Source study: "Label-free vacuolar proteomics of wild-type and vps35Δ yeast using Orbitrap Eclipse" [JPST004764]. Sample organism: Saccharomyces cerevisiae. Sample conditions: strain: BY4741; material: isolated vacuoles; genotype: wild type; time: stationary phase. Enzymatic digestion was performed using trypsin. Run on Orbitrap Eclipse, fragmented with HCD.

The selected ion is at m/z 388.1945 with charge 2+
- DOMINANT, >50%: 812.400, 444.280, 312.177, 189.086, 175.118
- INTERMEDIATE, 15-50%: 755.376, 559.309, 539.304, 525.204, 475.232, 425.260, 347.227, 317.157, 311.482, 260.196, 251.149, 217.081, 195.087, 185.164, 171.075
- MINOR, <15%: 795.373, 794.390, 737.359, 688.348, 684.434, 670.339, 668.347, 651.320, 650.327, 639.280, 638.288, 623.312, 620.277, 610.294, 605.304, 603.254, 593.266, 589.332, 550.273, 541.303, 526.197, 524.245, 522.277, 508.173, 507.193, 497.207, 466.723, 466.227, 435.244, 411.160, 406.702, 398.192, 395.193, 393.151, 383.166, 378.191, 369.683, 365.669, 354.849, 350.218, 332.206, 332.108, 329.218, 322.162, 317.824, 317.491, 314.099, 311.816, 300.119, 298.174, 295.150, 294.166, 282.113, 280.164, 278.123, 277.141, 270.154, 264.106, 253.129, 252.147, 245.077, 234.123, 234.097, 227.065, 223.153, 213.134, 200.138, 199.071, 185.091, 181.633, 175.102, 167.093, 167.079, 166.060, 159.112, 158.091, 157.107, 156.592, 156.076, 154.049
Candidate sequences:
  SEDPSLK, probable, 95%
Formula: C32H54N8O14 | Intensity explained: 25% | Cleavages seen: 5 of 6 | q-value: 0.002 | Protein match: Manganese resistance protein MNR2 (MNR2, P35724) | Location: 89-95 | Observed mass: 774.374 Da | Residues whose order the peaks leave open: L6-K7
Peak annotations:
mz,ion
260.196,y2 +LK
347.227,y3 +S
444.280,y4 +P
559.309,y5 +D
688.348,y6 +E
217.081,b2 +SE
332.108,b3 +D
329.218,y3-H2O
670.339,y6-H2O
199.071,b2-H2O
314.099,b3-H2O
189.086,a2
280.164,int(PSL-H2O)
298.174,int(PSL)
300.119,int(DPS)
Probable co-eluting peptide: VIHGSENLHR (3+), giving y1 175.118, y2 312.177, b3 350.218, y3 425.260, y4 539.304, b6 623.312, y5 668.347, b7 737.359, y6 755.376, y7 812.400